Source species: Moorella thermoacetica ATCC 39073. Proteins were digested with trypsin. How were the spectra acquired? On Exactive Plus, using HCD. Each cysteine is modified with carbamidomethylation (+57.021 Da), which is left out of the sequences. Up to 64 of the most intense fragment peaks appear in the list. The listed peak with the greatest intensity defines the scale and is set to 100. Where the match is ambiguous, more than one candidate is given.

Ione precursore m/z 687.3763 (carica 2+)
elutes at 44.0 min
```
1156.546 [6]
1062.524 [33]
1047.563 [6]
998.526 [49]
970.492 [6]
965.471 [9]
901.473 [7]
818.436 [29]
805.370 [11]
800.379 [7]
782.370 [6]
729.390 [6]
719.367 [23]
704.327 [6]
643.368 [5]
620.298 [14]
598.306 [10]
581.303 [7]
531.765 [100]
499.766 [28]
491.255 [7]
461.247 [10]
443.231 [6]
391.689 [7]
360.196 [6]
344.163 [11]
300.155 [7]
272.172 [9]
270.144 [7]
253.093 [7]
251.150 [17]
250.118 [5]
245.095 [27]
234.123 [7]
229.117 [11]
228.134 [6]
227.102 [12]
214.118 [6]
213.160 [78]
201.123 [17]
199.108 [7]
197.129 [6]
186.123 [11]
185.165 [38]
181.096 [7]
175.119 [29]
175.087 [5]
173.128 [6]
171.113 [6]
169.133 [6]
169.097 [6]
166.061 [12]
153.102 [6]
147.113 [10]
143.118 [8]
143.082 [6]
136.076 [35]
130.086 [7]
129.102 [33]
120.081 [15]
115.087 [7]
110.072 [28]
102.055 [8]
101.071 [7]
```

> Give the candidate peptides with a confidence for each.
VLVPM[Oxidation]VVEQTSR
Confidence: 0.99

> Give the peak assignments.
175.119 y1, 491.255 y4, 620.298 y5, 719.367 y6, 818.436 y7, 965.471 y8, 1062.524 y9, 531.765 y9(2+), 581.303 y10(2+), 213.160 b2, 901.473 y8-64, 998.526 y9-64, 499.766 y9-64(2+), 185.165 a2, 344.163 VPM[Oxidation] internal, 443.231 VPM[Oxidation]V internal, 101.071 immonium Q, 102.055 immonium E

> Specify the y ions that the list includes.
y1, y4, y5, y6, y7, y8, y9 and y10.

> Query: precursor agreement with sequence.
The error is -0.3 ppm, given a calculated m/z of 687.3765.